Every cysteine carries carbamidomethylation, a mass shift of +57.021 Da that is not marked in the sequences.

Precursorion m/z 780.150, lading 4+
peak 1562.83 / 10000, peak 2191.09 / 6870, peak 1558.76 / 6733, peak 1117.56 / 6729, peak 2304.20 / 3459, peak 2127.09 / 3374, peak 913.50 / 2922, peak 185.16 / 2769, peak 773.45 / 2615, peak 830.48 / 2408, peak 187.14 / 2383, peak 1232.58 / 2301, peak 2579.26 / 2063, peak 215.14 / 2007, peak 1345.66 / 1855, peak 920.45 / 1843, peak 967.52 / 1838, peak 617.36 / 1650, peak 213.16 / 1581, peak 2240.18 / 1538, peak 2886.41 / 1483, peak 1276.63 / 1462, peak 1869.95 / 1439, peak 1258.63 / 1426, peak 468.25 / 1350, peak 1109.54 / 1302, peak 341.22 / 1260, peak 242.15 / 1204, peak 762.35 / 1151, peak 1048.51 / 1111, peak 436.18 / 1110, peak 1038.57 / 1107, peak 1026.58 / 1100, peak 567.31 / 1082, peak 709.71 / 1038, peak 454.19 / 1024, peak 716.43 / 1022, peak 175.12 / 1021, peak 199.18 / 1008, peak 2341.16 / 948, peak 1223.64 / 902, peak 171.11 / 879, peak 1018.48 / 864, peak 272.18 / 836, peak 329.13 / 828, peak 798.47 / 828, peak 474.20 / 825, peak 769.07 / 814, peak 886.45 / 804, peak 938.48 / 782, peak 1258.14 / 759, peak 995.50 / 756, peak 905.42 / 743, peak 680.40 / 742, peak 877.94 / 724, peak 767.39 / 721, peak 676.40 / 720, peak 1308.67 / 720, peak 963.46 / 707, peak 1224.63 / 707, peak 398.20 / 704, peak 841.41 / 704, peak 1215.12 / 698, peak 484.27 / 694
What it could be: {"VIQPTSGMIGSLSM(+15.99)HPELANAHNVIVTER": "70%", "VIQPTSGM(+15.99)IGSLSMHPELANAHNVIVTER": "25%"}
Organism: Homo sapiens | Measured neutral mass: 3116.571 Da
Matched peaks (first sequence): y1+ 175.12, y5+ 617.36, y6+ 716.43, y7+ 830.48, y8+ 967.52, y8++ 484.27, y9+ 1038.57, y11+ 1223.64, y14+ 1562.83, y20+ 2191.09, y21+ 2304.20, y24+ 2579.26, b2+ 213.16, b3+ 341.22, y17-CH4SO+ 1869.95, y20-CH4SO+ 2127.09, y21-CH4SO+ 2240.18, a2+ 185.16, int PTSGM 474.20

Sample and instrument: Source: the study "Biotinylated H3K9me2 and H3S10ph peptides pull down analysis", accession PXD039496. The sample was prepared from Mus musculus. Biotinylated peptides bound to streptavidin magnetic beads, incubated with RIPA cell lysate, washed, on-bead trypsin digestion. Recorded for this sample: strain: EGFP-SSC cell line; material: spermatogonial stem cell lysate; time: 48 h differentiation co-culture; extract: biotin-streptavidin peptide pull-down, on-bead digest. Proteolysis was carried out with trypsin. Analysis was carried out on Orbitrap Fusion Lumos. Charge deconvolution was applied to those fragments whose charge was readable.